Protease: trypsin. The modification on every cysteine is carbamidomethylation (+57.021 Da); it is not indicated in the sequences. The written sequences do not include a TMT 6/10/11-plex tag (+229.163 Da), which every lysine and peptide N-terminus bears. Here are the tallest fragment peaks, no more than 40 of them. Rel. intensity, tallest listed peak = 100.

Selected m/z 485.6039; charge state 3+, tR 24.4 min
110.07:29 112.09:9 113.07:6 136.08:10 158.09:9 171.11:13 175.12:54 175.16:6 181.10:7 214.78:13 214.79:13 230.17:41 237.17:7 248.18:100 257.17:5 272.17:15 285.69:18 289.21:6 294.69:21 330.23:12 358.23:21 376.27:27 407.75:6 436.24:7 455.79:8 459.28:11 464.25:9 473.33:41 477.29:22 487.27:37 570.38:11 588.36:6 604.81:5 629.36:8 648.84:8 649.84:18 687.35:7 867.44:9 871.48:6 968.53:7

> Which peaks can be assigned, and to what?
110.07,imm H
230.17,whole tag
257.17,y2++
330.23,a1
358.23,b1
376.27,y1
436.24,y5++
459.28,a2
487.27,b2
871.48,y5
968.53,y6

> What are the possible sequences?
QEPTQEHK, probability 98%